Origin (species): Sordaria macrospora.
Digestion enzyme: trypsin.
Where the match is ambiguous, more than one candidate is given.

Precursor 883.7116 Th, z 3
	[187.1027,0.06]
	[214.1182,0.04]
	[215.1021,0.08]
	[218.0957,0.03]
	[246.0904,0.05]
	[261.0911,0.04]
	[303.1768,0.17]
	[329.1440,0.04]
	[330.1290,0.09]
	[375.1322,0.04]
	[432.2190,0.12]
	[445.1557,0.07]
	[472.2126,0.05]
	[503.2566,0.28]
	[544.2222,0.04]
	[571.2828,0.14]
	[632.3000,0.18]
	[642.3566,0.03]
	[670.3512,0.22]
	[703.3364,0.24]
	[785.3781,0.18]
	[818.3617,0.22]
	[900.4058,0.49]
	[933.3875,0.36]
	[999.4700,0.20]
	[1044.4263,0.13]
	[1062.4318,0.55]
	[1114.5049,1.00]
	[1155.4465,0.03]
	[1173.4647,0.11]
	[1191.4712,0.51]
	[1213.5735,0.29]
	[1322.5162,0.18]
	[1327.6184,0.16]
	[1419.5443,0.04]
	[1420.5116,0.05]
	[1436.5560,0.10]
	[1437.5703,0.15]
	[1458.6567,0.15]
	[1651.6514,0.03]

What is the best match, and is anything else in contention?
ARDEVVDDVDVNMEEDDAEAEQR
Confidence in the match: secure
Runners-up: none found

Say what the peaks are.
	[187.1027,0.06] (?)
	[214.1182,0.04] (int VN)
	[215.1021,0.08] (int VD)
	[218.0957,0.03] (int NM-CO)
	[246.0904,0.05] (int NM)
	[261.0911,0.04] (int ME)
	[303.1768,0.17] (y2)
	[329.1440,0.04] (int DVN)
	[330.1290,0.09] (int VDD)
	[375.1322,0.04] (int NME)
	[432.2190,0.12] (y3)
	[445.1557,0.07] (int DDVD)
	[472.2126,0.05] (b4)
	[503.2566,0.28] (y4)
	[544.2222,0.04] (?)
	[571.2828,0.14] (b5)
	[632.3000,0.18] (y5)
	[642.3566,0.03] (a6)
	[670.3512,0.22] (b6)
	[703.3364,0.24] (y6)
	[785.3781,0.18] (b7)
	[818.3617,0.22] (y7)
	[900.4058,0.49] (b8)
	[933.3875,0.36] (y8)
	[999.4700,0.20] (b9)
	[1044.4263,0.13] (y9-H2O)
	[1062.4318,0.55] (y9)
	[1114.5049,1.00] (b10)
	[1155.4465,0.03] (?)
	[1173.4647,0.11] (y10-H2O)
	[1191.4712,0.51] (y10)
	[1213.5735,0.29] (b11)
	[1322.5162,0.18] (y11)
	[1327.6184,0.16] (b12)
	[1419.5443,0.04] (?)
	[1420.5116,0.05] (?)
	[1436.5560,0.10] (y12)
	[1437.5703,0.15] (y12 13C)
	[1458.6567,0.15] (b13)
	[1651.6514,0.03] (?)

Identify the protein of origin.
Histone-binding protein RBBP4-like N-terminal domain-containing protein (SMACR_06531, A0A8S8ZW92), residues 2 to 24.

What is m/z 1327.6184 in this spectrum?
m/z: 1327.6184 | Ion: b12 | Description: the first 12 residues (ARDEVVDDVDVN), charge 1+

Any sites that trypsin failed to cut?
missed=1; after R2.

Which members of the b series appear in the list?
b4, b5, b6, b7, b8, b9, b10, b11, b12 and b13.